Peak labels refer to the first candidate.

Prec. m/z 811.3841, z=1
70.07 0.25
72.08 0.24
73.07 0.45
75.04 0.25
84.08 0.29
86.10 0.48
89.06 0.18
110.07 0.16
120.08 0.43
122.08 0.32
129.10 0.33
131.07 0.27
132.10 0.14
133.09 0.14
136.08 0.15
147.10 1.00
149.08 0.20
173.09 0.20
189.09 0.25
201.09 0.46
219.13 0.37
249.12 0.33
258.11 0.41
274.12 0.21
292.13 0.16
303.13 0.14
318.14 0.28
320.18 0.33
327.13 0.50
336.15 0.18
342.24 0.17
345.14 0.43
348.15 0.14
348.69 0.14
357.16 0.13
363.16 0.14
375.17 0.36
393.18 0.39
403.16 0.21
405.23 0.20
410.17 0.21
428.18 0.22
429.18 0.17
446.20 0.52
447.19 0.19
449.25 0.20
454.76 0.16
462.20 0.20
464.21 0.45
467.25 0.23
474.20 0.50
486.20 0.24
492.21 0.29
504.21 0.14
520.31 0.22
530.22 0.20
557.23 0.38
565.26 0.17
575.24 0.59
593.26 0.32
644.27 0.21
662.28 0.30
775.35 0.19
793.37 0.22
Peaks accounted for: y1 132.10 | y2 219.13 | y3 320.18 | y4 467.25 | b2 201.09 | b3 258.11 | b4 345.14 | b5 492.21 | b6 593.26 | y4-H2O 449.25 | b4-H2O 327.13 | b5-H2O 474.20 | b6-H2O 575.24 | b7-H2O 662.28 | a2 173.09 | a5 464.21 | a6 565.26 | p-H2O 793.37 | int(GSF) 292.13 | int(SFT-H2O) 318.14 | int(SFT) 336.15 | int(GSFT) 393.18 | imm L/I 86.10 | imm F 120.08
Leading candidate: AEGSFTSL
Match confidence: 99%
PTMs: none
Precursor mass error: +1.1 ppm
Intensity explained: 45%
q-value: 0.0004
Order not shown by the fragments: A1-E2

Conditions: The sample is from Homo sapiens. Conditions of this sample: strain: HMy2.C1R transfected with HLA-B*40:02; material: B lymphoblastoid cells; extract: HLA class I-bound peptides (W6/32 immunoaffinity, acid elution). Proteolytic digestion was not part of the sample preparation. The mass spectrometer used was Q Exactive, with HCD as the fragmentation method.